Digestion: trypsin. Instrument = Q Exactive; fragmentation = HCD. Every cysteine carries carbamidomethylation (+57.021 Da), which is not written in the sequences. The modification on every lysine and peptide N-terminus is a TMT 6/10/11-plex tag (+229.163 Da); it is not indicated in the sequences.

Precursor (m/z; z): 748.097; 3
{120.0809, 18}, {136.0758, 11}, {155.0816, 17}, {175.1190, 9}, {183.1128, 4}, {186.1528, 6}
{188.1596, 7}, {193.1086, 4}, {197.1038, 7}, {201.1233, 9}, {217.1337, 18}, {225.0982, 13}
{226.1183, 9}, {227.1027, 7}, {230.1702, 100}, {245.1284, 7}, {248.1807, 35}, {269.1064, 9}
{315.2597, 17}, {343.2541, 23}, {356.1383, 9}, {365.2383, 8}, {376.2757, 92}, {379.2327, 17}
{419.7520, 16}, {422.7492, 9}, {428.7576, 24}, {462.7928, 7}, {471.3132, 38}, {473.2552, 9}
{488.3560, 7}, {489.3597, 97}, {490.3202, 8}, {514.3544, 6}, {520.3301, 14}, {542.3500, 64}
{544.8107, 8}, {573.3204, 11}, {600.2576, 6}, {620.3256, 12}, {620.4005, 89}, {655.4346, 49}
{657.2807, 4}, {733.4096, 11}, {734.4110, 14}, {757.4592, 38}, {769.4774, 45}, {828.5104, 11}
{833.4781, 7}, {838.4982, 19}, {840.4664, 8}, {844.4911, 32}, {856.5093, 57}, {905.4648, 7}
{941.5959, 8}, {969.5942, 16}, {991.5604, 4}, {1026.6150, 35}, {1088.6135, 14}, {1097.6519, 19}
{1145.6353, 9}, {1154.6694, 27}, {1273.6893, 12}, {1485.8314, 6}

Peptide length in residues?
It contains 17 residues.

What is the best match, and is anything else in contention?
* IQALNSLGAGPFSHMIK	high, 99%

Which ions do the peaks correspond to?
- 120.0809: F immonium
- 155.0816: GP internal
- 183.1128: SL-H2O internal
- 197.1038: SH-CO internal
- 201.1233: SL internal
- 217.1337: PF-CO internal
- 225.0982: SH internal
- 226.1183: AGP internal
- 230.1702: cleaved tag
- 245.1284: PF internal
- 269.1064: HM internal
- 315.2597: a1
- 343.2541: b1
- 356.1383: SHM internal
- 376.2757: y1
- 379.2327: y4²⁺
- 422.7492: y5²⁺
- 471.3132: b2
- 489.3597: y2
- 514.3544: a3
- 542.3500: b3
- 544.8107: y7²⁺
- 573.3204: y8²⁺
- 600.2576: PFSHM internal
- 620.4005: y3
- 655.4346: b4
- 757.4592: y4
- 769.4774: b5
- 828.5104: a6
- 838.4982: b6-H2O
- 844.4911: y5
- 856.5093: b6
- 941.5959: a7
- 969.5942: b7
- 991.5604: y6
- 1026.6150: b8
- 1088.6135: y7
- 1097.6519: b9
- 1145.6353: y8
- 1154.6694: b10
- 1273.6893: y10
- 1485.8314: b13